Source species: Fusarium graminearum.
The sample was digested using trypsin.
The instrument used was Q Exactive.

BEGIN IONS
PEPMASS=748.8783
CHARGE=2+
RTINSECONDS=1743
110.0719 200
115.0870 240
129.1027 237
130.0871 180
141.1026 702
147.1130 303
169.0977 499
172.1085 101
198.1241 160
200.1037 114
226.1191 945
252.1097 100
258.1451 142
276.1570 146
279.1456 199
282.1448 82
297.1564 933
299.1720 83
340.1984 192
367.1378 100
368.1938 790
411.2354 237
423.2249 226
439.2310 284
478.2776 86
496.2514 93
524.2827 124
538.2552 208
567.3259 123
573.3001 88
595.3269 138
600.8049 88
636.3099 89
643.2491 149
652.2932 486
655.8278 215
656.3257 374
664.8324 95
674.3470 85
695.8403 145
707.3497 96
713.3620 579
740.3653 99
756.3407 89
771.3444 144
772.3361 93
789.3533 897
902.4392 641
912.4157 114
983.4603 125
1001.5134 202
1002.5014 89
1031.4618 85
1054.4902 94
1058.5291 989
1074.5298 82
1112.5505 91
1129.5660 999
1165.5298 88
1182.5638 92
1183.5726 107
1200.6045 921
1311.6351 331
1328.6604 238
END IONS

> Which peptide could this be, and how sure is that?
APQAAGVIHNDFEK [99%]

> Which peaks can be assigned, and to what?
Imm-H: 110.0719
y1-H2O: 129.1027
y1-NH3: 130.0871
a2: 141.1026
y1: 147.1130
b2: 169.0977
int(QA-CO): 172.1085
int(PQ-CO): 198.1241
int(QA): 200.1037
int(PQ): 226.1191
int(HN): 252.1097
y2-H2O: 258.1451
y2: 276.1570
b3-H2O: 279.1456
b3: 297.1564
int(AAGV): 299.1720
a4: 340.1984
int(HND): 367.1378
b4: 368.1938
a5: 411.2354
y3: 423.2249
b5: 439.2310
b6: 496.2514
int(PQAAGV): 524.2827
y4: 538.2552
a7: 567.3259
b7: 595.3269
y11^2: 600.8049
y5: 652.2932
y12-H2O^2: 655.8278
y12-NH3^2: 656.3257
y12^2: 664.8324
y13^2: 713.3620
prec-NH3^2: 740.3653
y6-H2O: 771.3444
y6: 789.3533
y7: 902.4392
y8: 1001.5134
y9: 1058.5291
b11: 1074.5298
y10: 1129.5660
y11-NH3: 1183.5726
y11: 1200.6045
y12-NH3: 1311.6351
y12: 1328.6604

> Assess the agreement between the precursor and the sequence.
By calculation the m/z is 748.8782, which means an error of +0.1 ppm.

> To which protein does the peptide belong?
Obg-like ATPase homolog (FUG_LOCUS477358, A0A4E9EI42, Gibberella zeae), residues 337 to 350.

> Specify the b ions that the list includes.
b2, b3, b4, b5, b6, b7 and b11.

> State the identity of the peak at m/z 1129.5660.
m/z: 1129.5660 | Ion: y10 | Description: the last 10 residues (AGVIHNDFEK), charge 1+